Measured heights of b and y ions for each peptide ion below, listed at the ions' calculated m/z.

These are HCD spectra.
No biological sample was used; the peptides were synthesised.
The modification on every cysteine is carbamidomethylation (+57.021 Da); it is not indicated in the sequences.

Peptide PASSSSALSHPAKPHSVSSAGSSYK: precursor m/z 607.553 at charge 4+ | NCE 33
147.113 25 "y(1)+"
169.097 79 "b(2)+"
256.129 17 "b(3)+"
310.176 14 "y(2)+"
343.161 4 "b(4)+"
397.208 8 "y(3)+"
440.230 3 "b(14)+++"
463.222 10 "b(10)++"
484.240 4 "y(4)+"
485.916 8 "b(15)+++"
501.591 6 "y(15)+++"
514.927 5 "b(16)+++"
517.225 2 "b(6)+"
541.262 11 "y(5)+"
547.267 10 "b(12)++"
547.278 10 "y(16)+++"
547.950 10 "b(17)+++"
555.265 5 "y(11)++"
576.288 5 "y(17)+++"
576.960 3 "b(18)+++"
588.262 9 "b(7)+"
603.791 37 "y(12)++"
605.971 1 "b(19)+++"
611.315 2 "b(13)++"
612.299 7 "y(6)+"
613.983 4 "y(18)+++"
629.650 2 "b(20)+++"
637.662 5 "y(19)+++"
648.657 3 "b(21)+++"
666.673 7 "y(20)+++"
667.839 7 "y(13)++"
677.668 3 "b(22)+++"
695.684 17 "y(21)+++"
699.331 11 "y(7)+"
701.346 8 "b(8)+"
703.357 5 "y(14)++"
706.679 2 "b(23)+++"
724.694 21 "y(22)+++"
728.371 5 "b(15)++"
751.884 100 "y(15)++"
753.705 74 "y(23)+++"
777.384 53 "y(24)+++"
786.363 37 "y(8)+"
788.378 10 "b(9)+"
820.413 14 "y(16)++"
821.421 5 "b(17)++"
863.929 21 "y(17)++"
864.937 8 "b(18)++"
885.431 15 "y(9)+"
920.471 12 "y(18)++"
925.437 4 "b(10)+"
955.990 6 "y(19)++"
972.463 22 "y(10)+"
972.482 22 "b(21)++"
999.506 4 "y(20)++"
1043.022 5 "y(21)++"
1086.538 4 "y(22)++"
1109.522 4 "y(11)+"
1206.575 19 "y(12)+"
1405.707 1 "y(14)+"
1502.760 3 "y(15)+"

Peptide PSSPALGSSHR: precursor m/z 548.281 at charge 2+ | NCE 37
175.119 73 "y(1)+"
185.092 44 "b(2)+"
412.722 15 "y(8)++"
543.263 76 "y(5)+"
656.347 70 "y(6)+"
727.385 37 "y(7)+"
824.437 100 "y(8)+"
911.469 43 "y(9)+"
998.501 66 "y(10)+"

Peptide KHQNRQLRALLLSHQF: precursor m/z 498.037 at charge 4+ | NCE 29
166.086 65 "y(1)+"
294.145 16 "y(2)+"
453.609 4 "b(11)+++"
520.314 11 "b(13)+++"
566.001 38 "b(14)+++"
575.329 14 "y(14)+++"
608.687 5 "b(15)+++"
621.015 100 "y(15)+++"
679.910 6 "b(11)++"
736.452 6 "b(12)++"
779.968 34 "b(13)++"